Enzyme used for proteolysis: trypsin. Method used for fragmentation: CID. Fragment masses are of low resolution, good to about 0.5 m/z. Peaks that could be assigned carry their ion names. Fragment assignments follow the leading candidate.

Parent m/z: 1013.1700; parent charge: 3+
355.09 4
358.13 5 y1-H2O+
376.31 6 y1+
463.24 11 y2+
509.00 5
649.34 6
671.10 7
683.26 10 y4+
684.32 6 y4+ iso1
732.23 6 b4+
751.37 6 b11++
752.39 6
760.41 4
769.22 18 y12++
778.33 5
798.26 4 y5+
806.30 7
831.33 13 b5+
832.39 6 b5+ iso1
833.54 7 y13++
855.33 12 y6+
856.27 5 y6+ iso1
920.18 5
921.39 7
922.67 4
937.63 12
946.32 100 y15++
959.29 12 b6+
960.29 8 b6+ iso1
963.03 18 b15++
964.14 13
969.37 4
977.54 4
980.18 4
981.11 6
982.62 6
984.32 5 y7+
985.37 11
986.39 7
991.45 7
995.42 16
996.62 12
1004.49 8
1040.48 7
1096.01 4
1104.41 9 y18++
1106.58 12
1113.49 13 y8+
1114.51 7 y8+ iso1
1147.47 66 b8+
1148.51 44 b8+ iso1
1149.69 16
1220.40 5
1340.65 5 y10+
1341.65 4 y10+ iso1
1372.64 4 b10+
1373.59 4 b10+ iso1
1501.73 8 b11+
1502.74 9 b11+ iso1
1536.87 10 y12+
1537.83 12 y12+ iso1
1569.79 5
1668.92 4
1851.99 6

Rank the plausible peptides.
(tmt)-EEIMVQGMPQEPVNIEEGDGYSK(tmt)
Confidence: almost certain
Alternatives: none